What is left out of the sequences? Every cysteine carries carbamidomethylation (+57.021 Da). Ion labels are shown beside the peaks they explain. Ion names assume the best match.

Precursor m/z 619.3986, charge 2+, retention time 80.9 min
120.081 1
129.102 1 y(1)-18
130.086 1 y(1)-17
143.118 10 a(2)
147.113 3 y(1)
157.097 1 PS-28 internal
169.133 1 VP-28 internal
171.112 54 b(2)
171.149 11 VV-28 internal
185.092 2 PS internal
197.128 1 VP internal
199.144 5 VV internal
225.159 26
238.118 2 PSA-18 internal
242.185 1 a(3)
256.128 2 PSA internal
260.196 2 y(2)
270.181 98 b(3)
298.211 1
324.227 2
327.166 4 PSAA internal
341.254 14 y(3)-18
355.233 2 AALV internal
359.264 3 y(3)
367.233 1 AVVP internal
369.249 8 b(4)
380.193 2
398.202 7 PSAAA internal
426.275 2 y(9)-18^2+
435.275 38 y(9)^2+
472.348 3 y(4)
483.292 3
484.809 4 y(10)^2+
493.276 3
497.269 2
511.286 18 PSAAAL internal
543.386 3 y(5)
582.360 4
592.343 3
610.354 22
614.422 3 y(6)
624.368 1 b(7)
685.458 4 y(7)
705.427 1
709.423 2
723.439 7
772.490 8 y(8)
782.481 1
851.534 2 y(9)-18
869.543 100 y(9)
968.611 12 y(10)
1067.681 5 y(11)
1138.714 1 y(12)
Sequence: VAVVPSAAALVIK
P(correct): 99%
Mods: none; Precursor mass error: +1.7 ppm; Bond coverage: 12 of 12; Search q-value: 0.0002; Observed mass: 1236.783 Da

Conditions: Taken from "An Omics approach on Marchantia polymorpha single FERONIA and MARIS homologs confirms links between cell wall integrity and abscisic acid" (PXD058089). The sample comes from Marchantia polymorpha. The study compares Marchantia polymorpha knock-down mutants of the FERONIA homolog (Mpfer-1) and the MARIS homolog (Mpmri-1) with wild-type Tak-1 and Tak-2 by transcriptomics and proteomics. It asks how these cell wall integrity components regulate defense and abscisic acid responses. Sample conditions: run type: fraction series; material: thallus with rhizoids; pooled conditions: Tak-1, Tak-2, Mpfer-1, Mpmri-1; extract: strong cation exchange fractionation; fraction: SCX fraction 5. Digestion: trypsin. Fragment spectra were generated by HCD and measured on Q Exactive Plus.